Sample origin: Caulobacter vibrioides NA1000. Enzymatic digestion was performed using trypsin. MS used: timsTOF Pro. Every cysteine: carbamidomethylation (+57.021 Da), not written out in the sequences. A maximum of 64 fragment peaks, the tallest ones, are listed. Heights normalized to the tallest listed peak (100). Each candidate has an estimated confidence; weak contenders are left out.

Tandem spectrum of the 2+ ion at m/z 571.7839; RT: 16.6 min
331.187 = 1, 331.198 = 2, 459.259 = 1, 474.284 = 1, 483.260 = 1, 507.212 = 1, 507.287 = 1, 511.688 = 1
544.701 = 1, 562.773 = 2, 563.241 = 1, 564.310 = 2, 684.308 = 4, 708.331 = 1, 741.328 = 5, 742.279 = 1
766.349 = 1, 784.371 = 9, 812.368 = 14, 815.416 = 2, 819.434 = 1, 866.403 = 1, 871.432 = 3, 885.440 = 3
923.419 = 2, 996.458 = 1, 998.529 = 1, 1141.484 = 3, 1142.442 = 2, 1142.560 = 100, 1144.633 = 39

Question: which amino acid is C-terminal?
That is lysine (K).

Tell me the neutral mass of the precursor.
1141.553 Da; that is (m/z − 1.00728) times 2.

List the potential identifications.
RDPWEGAPSK
Confidence in the match: 0.99
Lower-ranked matches: none found

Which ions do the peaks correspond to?
y3 331.198; y5 459.259; precursor-H2O²⁺ 562.773; b5 684.308; b6 741.328; a7 784.371; b7 812.368; y8 871.432; b9 996.458; precursor 1142.560

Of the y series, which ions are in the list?
y3, y5 and y8.

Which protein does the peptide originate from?
Methylcrotonyl-CoA carboxylase biotin-containing subunit (CCNA_02250, A0A0H3C9X8), residues 480 to 489.

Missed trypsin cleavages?
1 left uncut: after R1.